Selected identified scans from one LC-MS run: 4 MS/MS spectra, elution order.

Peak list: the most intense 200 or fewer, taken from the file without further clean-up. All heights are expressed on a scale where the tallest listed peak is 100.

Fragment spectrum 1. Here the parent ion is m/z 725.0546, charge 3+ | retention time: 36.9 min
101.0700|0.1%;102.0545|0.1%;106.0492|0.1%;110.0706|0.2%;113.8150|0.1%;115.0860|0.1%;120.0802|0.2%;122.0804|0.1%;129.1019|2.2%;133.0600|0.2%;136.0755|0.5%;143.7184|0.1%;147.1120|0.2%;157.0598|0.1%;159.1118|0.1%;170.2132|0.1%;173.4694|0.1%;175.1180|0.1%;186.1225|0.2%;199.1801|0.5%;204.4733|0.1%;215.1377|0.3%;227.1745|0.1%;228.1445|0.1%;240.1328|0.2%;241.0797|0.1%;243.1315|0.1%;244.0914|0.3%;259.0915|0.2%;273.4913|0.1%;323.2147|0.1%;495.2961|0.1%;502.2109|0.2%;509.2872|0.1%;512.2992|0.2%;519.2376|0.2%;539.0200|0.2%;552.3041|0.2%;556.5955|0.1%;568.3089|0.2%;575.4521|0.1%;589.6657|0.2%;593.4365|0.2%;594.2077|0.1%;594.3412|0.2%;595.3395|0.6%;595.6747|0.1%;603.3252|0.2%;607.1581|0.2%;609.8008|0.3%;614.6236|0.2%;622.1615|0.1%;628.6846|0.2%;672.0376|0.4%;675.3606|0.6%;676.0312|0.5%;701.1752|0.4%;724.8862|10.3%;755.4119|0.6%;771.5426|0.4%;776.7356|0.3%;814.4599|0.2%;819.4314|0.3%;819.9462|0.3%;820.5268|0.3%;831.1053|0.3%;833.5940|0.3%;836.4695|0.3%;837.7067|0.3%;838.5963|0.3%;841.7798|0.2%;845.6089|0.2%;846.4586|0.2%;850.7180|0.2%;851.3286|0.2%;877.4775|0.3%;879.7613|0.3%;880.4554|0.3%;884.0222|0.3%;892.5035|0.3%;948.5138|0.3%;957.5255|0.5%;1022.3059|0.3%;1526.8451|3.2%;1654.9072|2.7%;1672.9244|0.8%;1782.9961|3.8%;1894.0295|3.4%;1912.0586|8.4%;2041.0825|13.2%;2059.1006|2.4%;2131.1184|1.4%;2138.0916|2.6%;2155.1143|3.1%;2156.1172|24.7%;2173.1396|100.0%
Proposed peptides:
- ARRASWRIISSIEQKEEN | 90%
Mods: none | Protein: 14-3-3 protein epsilon (YWHAE, P62261) | Taxon: Bos taurus | Neutral mass: 2172.142 Da
Peak annotations: 101.0700 imm Q, 102.0545 imm E, 133.0600 y1, 228.1445 b2, 244.0914 y2-H2O, 502.2109 y4-NH3, 519.2376 y4, 755.4119 b13-NH3²⁺, 1526.8451 b13, 1654.9072 b14, 1782.9961 b15, 1894.0295 b16-H2O, 1912.0586 b16, 2041.0825 b17, 2173.1396 precursor

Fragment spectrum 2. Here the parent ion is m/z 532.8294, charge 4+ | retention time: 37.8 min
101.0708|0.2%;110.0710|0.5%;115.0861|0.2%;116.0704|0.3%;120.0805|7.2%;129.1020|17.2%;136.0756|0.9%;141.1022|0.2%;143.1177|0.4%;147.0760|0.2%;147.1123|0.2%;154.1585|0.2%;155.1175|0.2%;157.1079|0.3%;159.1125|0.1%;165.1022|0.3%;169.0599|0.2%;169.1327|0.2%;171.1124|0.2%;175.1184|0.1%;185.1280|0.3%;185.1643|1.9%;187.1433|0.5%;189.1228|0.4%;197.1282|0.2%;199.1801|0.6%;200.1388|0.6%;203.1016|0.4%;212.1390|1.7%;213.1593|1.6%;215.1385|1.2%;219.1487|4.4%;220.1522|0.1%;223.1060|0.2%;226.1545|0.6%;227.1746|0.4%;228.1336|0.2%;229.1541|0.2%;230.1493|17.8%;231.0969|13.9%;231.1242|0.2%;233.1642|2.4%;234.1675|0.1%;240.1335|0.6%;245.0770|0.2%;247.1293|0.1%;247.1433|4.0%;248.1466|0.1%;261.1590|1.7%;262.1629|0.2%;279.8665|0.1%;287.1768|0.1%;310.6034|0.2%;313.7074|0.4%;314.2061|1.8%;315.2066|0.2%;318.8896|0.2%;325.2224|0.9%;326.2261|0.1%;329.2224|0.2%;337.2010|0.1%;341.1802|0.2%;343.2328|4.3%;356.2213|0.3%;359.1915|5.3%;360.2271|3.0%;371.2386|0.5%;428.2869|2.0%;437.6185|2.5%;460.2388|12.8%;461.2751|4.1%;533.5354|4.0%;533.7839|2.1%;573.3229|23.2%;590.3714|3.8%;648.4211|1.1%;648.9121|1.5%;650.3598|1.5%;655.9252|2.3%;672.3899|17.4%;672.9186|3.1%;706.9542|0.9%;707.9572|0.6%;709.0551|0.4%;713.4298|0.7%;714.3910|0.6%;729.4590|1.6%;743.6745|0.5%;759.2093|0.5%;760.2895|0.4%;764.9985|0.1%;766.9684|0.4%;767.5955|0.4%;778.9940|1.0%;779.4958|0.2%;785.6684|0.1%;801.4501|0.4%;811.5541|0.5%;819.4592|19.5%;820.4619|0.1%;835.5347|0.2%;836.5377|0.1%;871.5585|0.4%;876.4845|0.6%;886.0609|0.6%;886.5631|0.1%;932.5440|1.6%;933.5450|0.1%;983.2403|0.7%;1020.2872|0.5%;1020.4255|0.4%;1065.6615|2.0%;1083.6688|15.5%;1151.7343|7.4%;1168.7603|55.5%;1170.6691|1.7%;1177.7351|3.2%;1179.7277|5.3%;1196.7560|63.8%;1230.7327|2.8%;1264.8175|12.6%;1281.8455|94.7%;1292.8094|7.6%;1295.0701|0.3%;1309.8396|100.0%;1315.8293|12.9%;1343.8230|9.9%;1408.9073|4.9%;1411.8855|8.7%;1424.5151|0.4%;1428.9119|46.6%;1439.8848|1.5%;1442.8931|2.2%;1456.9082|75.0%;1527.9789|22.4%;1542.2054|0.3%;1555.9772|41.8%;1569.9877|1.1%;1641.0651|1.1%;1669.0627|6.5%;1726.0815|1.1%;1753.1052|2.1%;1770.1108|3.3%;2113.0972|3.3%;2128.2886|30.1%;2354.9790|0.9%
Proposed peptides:
- RVTIRKSKNILFVITKPD | 90%
Mods: none | Protein: Nascent polypeptide-associated complex subunit alpha (NACA, Q5E9A1) | Taxon: Bos taurus | Neutral mass: 2127.288 Da
Peak annotations: 120.0805 b2-NH3²⁺, 185.1643 internal VI-CO, 187.1433 internal TI-CO, 197.1282 internal TI-H2O, 199.1801 internal IL-CO, 200.1388 internal NI-CO, 212.1390 internal TK-H2O, 213.1593 internal VI, 215.1385 internal TI, 219.1487 internal FV-CO, 220.1522 internal FV-CO iso1, 226.1545 internal KP, 227.1746 internal IL, 228.1336 internal NI, 230.1493 internal TK, 231.0969 y2, 233.1642 internal LF-CO, 234.1675 internal LF-CO iso1, 247.1433 internal FV, 248.1466 internal FV iso1, 261.1590 internal LF, 262.1629 internal LF iso1, 313.7074 b5²⁺, 314.2061 internal VTI, 315.2066 internal VTI iso1, 325.2224 internal ITK-H2O, 326.2261 internal ITK-H2O iso1, 341.1802 y3-H2O, 343.2328 internal ITK, 359.1915 y3, 360.2271 internal LFV, 371.2386 internal TIR, 460.2388 y4, 461.2751 internal FVIT, 573.3229 y5, 590.3714 b10-NH3²⁺, 672.3899 y6, 801.4501 y7-H2O, 819.4592 y7, 820.4619 y7 iso1, 932.5440 y8, 933.5450 y8 iso1, 1065.6615 b9-H2O, 1083.6688 b9, 1168.7603 a10, 1179.7277 b10-NH3, 1196.7560 b10, 1281.8455 a11, 1292.8094 b11-NH3, 1309.8396 b11, 1428.9119 a12, 1439.8848 b12-NH3, 1456.9082 b12, 1527.9789 a13, 1555.9772 b13, 1641.0651 a14, 1669.0627 b14, 1770.1108 b15, 2128.2886 precursor

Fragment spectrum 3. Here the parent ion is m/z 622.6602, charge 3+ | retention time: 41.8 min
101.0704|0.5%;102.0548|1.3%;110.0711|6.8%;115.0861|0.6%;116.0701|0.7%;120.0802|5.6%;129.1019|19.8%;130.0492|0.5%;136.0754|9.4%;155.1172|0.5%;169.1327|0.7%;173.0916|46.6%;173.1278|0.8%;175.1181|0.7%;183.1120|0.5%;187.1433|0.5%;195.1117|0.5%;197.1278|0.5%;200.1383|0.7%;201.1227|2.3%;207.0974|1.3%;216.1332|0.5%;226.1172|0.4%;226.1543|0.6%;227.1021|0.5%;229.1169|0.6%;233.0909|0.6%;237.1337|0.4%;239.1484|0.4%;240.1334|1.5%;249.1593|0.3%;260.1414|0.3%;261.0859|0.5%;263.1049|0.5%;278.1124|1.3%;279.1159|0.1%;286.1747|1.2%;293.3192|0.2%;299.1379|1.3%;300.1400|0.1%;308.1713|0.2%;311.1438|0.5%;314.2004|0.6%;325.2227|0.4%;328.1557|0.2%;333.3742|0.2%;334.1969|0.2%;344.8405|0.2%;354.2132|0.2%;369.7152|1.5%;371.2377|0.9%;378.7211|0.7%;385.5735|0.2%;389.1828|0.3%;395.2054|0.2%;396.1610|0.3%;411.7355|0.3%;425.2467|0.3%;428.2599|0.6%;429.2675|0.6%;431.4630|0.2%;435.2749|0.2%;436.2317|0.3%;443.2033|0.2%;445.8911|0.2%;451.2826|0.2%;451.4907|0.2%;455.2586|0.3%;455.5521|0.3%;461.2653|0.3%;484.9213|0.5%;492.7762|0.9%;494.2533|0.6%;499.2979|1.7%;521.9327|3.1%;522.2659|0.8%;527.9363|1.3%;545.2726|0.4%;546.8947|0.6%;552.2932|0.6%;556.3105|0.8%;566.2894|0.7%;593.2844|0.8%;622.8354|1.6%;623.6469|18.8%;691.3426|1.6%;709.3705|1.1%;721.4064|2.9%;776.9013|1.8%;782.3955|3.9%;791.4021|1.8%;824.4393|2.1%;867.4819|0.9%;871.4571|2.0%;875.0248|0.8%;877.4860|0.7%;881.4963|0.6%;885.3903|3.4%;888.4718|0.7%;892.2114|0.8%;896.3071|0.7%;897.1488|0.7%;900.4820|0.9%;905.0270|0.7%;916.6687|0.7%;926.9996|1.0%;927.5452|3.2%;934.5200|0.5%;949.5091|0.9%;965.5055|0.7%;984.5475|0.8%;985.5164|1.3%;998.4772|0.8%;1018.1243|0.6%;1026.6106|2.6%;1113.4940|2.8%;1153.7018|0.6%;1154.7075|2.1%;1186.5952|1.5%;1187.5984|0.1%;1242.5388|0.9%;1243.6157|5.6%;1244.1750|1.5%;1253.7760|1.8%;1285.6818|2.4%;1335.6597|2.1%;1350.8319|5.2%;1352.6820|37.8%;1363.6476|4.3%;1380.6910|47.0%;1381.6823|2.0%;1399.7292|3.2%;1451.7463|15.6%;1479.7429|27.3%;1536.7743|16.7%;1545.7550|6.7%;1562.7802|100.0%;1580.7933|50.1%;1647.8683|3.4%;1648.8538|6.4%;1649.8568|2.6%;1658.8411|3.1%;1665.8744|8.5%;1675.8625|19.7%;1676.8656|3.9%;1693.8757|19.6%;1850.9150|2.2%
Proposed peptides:
- YNKYRFLSNGHVTIPG | 98%
Mods: none | Protein: Myosin-9 (MYH9, F1MQ37) | Taxon: Bos taurus | Neutral mass: 1864.959 Da
Peak annotations: 110.0711 imm H, 120.0802 imm F, 136.0754 imm Y, 173.0916 y2, 173.1278 internal LS-CO, 183.1120 internal LS-H2O, 201.1227 internal LS, 237.1337 internal HV, 261.0859 b2-NH3, 278.1124 b2, 279.1159 b2 iso1, 286.1747 y3, 389.1828 b3-NH3, 395.2054 internal GHVT, 396.1610 internal SNGH, 985.5164 b7, 1186.5952 b9, 1187.5984 b9 iso1, 1243.6157 b10, 1363.6476 b11-NH3, 1451.7463 a12, 1479.7429 b12, 1562.7802 b13-H2O, 1580.7933 b13, 1665.8744 a14, 1675.8625 b14-H2O, 1676.8656 b14-H2O iso1, 1693.8757 b14
Probably co-isolated: RGLYCYELDEKAVRPG, charge 3, m/z 623.65; its peaks: 428.2599 y4, 499.2979 y5, 593.2844 b5, 871.4571 y8, 885.3903 b7, 984.5475 y9, 998.4772 b8, 1113.4940 b9, 1242.5388 b10

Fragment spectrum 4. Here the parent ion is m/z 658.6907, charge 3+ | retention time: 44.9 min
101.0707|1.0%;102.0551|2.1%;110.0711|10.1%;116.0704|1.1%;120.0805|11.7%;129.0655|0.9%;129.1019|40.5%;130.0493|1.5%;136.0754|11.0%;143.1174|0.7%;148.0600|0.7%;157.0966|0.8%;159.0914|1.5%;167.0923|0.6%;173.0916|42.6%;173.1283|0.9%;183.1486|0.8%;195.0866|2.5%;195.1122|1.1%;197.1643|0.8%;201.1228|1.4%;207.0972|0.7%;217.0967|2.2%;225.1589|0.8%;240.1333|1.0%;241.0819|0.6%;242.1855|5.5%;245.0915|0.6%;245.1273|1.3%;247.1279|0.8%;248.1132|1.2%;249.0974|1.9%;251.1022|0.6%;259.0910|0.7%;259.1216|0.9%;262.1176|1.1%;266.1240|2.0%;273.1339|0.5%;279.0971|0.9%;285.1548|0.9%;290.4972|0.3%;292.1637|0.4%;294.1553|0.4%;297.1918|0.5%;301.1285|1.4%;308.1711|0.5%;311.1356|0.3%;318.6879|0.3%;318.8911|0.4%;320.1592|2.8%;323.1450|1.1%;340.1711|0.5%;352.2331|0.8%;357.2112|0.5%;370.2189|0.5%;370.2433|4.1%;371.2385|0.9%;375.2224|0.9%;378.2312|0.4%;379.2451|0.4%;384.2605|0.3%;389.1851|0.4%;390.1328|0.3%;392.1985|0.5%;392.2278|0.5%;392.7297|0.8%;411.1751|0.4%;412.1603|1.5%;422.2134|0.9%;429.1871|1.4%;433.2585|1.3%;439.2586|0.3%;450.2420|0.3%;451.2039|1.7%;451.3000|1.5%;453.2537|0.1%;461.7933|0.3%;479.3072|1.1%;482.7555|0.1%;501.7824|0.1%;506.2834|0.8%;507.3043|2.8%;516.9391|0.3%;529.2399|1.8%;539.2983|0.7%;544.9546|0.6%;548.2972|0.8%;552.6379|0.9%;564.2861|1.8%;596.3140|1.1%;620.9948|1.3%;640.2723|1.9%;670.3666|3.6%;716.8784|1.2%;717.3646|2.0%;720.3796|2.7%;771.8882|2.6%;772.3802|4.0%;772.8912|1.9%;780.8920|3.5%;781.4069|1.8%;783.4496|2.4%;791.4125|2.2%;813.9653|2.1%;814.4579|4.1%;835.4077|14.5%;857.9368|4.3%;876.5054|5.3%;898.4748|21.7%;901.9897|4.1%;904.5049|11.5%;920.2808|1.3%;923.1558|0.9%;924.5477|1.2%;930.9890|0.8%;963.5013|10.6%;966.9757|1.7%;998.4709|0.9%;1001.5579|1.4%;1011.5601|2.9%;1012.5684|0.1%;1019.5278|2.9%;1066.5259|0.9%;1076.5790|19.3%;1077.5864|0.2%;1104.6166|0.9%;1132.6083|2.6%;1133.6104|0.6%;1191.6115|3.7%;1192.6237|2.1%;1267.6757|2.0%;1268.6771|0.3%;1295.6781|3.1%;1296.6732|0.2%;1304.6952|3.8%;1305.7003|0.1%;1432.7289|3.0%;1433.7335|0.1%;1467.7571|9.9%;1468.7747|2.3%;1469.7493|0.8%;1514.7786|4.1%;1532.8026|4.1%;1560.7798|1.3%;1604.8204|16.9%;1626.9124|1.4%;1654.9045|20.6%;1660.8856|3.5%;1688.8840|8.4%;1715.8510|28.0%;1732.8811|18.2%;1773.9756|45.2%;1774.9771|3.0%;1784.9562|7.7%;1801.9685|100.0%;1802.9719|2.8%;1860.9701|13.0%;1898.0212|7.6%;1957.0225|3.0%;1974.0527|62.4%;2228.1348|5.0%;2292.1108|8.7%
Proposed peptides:
- LKQHYIDLKDRPFFPG | 99%
Mods: none | Protein: Nucleoside diphosphate kinase B (NME2, Q3T0Q4) | Taxon: Bos taurus | Neutral mass: 1973.050 Da
Peak annotations: 101.0707 imm Q, 110.0711 imm H, 120.0805 imm F, 136.0754 imm Y, 173.0916 y2, 225.1589 b2-NH3, 242.1855 b2, 245.1273 internal PF, 266.1240 internal QH, 273.1339 internal HY-CO, 301.1285 internal HY, 320.1592 y3, 352.2331 b3-H2O, 357.2112 internal DLK, 370.2433 b3, 392.1985 internal PFF, 392.2278 b6²⁺, 429.1871 internal QHY, 479.3072 a4, 506.2834 b8²⁺, 507.3043 b4, 529.2399 internal HYID, 548.2972 internal RPFF, 596.3140 y10²⁺, 620.9948 y15³⁺, 670.3666 b5, 720.3796 y6, 783.4496 b6, 835.4077 y7, 857.9368 y14-H2O²⁺, 898.4748 b7, 930.9890 y15²⁺, 963.5013 y8, 1011.5601 b8, 1012.5684 b8 iso1, 1076.5790 y9, 1077.5864 y9 iso1, 1191.6115 y10, 1192.6237 y10 iso1, 1304.6952 y11, 1305.7003 y11 iso1, 1467.7571 y12, 1604.8204 y13, 1626.9124 a13, 1654.9045 b13, 1715.8510 y14-NH3, 1732.8811 y14, 1773.9756 a14, 1774.9771 a14 iso1, 1784.9562 b14-NH3, 1801.9685 b14, 1802.9719 b14 iso1, 1860.9701 y15, 1974.0527 precursor

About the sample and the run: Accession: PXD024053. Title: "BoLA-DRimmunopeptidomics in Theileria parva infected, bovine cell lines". Source organism: Bos taurus. Immunopeptidomics of Theileria parva-infected bovine lymphocyte cell lines with defined BoLA genotypes, to identify parasite peptides presented by BoLA-I and BoLA-DR as candidate T-cell antigens. These runs hold BoLA-DR (ILA-21) eluted peptides from individual cell lines, split into pooled odd and even HPLC fractions. Take into account that no protease digestion was applied to these peptides.